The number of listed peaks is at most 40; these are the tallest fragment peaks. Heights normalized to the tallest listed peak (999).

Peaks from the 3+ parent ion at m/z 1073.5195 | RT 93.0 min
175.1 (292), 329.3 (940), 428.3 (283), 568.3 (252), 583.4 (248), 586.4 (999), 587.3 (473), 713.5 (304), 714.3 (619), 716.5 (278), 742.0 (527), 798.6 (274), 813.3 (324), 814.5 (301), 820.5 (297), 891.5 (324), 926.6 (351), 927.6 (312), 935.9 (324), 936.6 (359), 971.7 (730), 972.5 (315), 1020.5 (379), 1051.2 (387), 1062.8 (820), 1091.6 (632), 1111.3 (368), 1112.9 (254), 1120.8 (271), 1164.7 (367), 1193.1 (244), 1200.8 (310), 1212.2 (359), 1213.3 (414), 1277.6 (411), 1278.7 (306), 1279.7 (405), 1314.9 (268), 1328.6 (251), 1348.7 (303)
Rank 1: HGLRQDAQQEDFGIFQAWAEATGAYVPGR, very strong
PTMs: none | Formula: C143H208N42O44 | Monoisotopic mass: 3217.5330 Da | Mass error: +1.2 ppm | Cleavages seen: 13 of 28 | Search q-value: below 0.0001 | Species: Homo sapiens | Observed mass: 3217.537 Da | Residues the ladder does not order: H1-F12, F15-Q16, T22-A24, P27-G28
Annotation: y(1)+ (175.1), y(3)+ (329.3), y(4)+ (428.3), b(12)++ (713.5), b(13)++ (742.0), b(14)++ (798.6), y(8)+ (820.5), y(9)+ (891.5), b(16)++ (935.9), b(17)++ (971.7), y(10)+ (1020.5), y(11)+ (1091.6), b(20)++ (1164.7), y(12)+ (1277.6), b(24)++ (1314.9), y(13)+ (1348.7)

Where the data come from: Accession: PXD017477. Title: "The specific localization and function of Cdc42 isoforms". Origin (species): Homo sapiens. Recorded for this sample: strain: HEK; material: cell lysate; extract: GFP-Trap immunoprecipitation, on-bead trypsin/LysC digest; time: 2 days after transfection. Digestion was done with trypsin. Fragmentation was carried out by HCD, with Orbitrap Fusion as the instrument. Expect fragment mass errors of up to 0.5 m/z.